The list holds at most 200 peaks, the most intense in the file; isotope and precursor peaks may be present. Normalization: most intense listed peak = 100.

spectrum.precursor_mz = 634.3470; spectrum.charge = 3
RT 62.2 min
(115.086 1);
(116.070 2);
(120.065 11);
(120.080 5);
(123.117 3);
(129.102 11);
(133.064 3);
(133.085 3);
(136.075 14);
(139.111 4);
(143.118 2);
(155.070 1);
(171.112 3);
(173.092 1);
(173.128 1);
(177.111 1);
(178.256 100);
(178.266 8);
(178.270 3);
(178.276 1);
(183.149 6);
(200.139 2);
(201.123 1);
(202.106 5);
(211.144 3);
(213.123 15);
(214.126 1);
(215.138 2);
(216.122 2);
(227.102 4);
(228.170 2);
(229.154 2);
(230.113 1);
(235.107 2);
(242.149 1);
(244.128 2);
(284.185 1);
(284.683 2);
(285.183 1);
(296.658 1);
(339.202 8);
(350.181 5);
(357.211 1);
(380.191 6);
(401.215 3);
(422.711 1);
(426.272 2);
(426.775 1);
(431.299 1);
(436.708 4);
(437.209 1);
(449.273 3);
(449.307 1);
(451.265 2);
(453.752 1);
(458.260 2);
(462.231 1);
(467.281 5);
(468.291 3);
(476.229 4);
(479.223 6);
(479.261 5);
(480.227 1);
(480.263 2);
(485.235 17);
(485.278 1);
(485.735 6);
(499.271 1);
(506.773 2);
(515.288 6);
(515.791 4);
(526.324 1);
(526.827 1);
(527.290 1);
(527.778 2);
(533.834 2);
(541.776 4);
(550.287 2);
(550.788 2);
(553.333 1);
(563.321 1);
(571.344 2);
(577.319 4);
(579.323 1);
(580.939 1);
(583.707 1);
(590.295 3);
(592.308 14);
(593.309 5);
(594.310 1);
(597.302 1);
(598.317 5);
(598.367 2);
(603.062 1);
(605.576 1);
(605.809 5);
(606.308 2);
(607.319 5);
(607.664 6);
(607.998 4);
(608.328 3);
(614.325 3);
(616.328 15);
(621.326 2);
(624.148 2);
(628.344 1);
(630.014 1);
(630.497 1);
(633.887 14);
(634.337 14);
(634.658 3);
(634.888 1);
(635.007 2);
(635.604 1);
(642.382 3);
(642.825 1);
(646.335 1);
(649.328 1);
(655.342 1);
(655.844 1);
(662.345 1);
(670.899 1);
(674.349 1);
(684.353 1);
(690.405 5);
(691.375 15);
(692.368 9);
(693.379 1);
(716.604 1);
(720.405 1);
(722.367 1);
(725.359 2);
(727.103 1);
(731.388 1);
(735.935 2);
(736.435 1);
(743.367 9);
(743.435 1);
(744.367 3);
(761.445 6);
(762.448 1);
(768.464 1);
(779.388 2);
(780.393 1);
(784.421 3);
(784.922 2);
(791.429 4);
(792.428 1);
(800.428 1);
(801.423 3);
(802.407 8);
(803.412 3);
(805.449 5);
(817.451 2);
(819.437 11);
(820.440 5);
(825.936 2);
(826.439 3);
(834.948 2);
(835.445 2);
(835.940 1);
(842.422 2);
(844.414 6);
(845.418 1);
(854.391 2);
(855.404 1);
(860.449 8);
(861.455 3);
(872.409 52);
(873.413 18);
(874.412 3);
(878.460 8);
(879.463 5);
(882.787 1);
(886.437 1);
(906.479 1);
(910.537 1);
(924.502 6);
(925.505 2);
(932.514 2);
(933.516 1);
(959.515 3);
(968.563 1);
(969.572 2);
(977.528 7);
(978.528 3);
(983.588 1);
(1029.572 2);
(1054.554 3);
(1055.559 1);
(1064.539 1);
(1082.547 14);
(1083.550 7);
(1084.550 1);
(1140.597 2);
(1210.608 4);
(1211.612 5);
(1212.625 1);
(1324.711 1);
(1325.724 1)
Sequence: VATKYEVSVYALKDTLT
Match probability: 99%
Mods: none
Chemical formula: C87H141N19O28
Calculated mass: 1900.0193 Da
Share of listed intensity explained: 15%
Backbone bonds with an ion: 11 of 16
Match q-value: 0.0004
From protein: Fibronectin (FN1, P02751)
Location: 1875-1891
Organism: Homo sapiens
Measured neutral mass: 1900.019 Da
Order not fixed by the main ion series: V1-A2, T3-Y5, E6-V7, K13-D14
Peak labels: 136.075 is Y immonium | 120.065 is y1 | 878.460 is b8 | 860.449 is b8-H2O | 977.528 is b9 | 761.445 is y7 | 924.502 is y8 | 690.405 is y6 | 879.463 is b8 M+1 | 791.429 is b7 | 577.319 is y5 | 861.455 is b8-H2O M+1 | 978.528 is b9 M+1 | 784.421 is b14(2+) | 959.515 is b9-H2O | 171.112 is b2 | 826.439 is b15-NH3(2+) | 784.922 is b14(2+) M+1 | 215.138 is y2-H2O | 143.118 is a2 | 835.445 is b15(2+) M+1 | 925.505 is y8 M+1 | 1140.597 is b10 | 834.948 is b15(2+) | 825.936 is b15-H2O(2+) | 1324.711 is b12 | 835.940 is b15(2+) M+2 | 674.349 is b6-H2O | 762.448 is y7 M+1 | 792.428 is b7 M+1 | 453.752 is y8-H2O(2+) | 743.435 is y7-H2O | 1325.724 is b12 M+1 | 628.344 is parent-H2O(3+) | 563.321 is b5

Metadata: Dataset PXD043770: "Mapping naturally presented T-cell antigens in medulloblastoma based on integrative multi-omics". In terms of species, the sample is from Homo sapiens. Experimental condition: material: brain tumor tissue; clinical group: medulloblastoma; extract: HLA class II immunoprecipitation (Tü39 and L243). No digest: the peptides were measured without adding a protease. For these measurements the instrument was Orbitrap Fusion Lumos and fragmentation was done by HCD.